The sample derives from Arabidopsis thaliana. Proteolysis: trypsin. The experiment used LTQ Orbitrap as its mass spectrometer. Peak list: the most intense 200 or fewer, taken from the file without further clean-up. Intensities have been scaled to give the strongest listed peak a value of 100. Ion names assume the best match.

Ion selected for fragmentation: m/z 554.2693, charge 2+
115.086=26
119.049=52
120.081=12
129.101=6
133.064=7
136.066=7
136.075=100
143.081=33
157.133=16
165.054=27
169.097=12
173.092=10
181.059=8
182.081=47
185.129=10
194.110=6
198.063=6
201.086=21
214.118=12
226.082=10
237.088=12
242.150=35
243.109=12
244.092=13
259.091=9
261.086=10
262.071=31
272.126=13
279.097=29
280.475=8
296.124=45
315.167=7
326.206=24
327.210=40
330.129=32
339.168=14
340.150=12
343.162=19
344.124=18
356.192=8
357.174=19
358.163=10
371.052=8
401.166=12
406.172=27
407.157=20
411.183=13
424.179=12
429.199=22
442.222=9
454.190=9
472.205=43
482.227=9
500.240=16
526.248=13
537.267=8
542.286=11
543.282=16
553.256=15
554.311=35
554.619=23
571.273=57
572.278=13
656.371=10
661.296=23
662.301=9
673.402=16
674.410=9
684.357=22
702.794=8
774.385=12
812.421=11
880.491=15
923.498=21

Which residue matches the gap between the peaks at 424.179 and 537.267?
Spacing 113.088 -> leucine or isoleucine (L/I), residue mass 113.084.

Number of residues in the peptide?
Residue count: 10.

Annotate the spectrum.
* 182.081 = y1
* 296.124 = y2
* 424.179 = y3
* 537.267 = y4
* 143.081 = b2
* 214.118 = b3
* 343.162 = b4
* 472.205 = b5
* 571.273 = b6
* 684.357 = b7
* 812.421 = b8
* 279.097 = y2-NH3
* 406.172 = y3-H2O
* 407.157 = y3-NH3
* 454.190 = b5-H2O
* 115.086 = a2
* 315.167 = a4
* 272.126 = AAE internal
* 330.129 = AEE internal
* 340.150 = EEV-H2O internal
* 356.192 = LQN internal
* 358.163 = EEV internal
* 401.166 = AAEE internal
* 429.199 = AEEV internal
* 136.075 = imm Y
* 572.278 = b6 iso1

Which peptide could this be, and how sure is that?
AAAEEVLQNY (prob. 99%)

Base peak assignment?
It is imm Y at m/z 136.075: the immonium ion of tyrosine.